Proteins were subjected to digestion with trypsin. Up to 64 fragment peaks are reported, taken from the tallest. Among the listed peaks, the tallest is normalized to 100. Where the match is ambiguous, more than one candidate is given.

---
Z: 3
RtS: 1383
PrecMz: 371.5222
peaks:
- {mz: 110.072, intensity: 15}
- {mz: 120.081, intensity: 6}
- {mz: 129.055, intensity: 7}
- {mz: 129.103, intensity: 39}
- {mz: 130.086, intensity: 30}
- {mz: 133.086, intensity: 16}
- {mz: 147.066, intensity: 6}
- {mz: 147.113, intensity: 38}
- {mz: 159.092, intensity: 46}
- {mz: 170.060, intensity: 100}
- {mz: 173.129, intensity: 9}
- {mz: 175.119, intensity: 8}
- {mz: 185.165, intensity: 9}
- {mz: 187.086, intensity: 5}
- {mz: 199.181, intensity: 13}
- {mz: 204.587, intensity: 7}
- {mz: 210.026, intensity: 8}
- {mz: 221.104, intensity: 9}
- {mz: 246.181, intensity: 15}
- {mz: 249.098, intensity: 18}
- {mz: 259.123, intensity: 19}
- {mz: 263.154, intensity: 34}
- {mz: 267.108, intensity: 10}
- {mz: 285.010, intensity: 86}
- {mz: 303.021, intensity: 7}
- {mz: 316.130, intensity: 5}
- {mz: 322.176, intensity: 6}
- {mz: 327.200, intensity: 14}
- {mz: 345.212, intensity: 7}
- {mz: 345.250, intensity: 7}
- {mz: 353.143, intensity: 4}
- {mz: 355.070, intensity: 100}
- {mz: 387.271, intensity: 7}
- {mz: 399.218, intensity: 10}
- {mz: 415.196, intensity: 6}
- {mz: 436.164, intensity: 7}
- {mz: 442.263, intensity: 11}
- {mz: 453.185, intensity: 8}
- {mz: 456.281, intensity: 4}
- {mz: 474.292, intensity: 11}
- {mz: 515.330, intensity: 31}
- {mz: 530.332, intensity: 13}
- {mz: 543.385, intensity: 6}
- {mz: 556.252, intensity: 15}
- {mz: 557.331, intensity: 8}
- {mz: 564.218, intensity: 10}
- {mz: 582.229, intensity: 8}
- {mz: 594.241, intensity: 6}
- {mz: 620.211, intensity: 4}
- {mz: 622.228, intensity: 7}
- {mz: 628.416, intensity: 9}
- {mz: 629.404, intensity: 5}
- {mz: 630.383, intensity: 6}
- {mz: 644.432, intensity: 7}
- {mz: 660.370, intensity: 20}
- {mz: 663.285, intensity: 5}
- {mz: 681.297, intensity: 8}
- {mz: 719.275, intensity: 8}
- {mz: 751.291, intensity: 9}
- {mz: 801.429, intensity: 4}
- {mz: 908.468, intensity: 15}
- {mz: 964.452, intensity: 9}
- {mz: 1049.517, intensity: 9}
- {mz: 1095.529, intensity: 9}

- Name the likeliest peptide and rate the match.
  1) WEHWEVVK (0.99)

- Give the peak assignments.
  * 147.113 = y1
* 246.181 = y2
* 345.250 = y3
* 173.129 = y3^2+
* 474.292 = y4
* 660.370 = y5
* 399.218 = y6^2+
* 316.130 = b2
* 453.185 = b3
* 129.103 = y1-18
* 130.086 = y1-17
* 456.281 = y4-18
* 322.176 = y5-17^2+
* 908.468 = y7-18
* 415.196 = WEV internal
* 582.229 = EHWE internal
* 110.072 = H immonium
* 159.092 = W immonium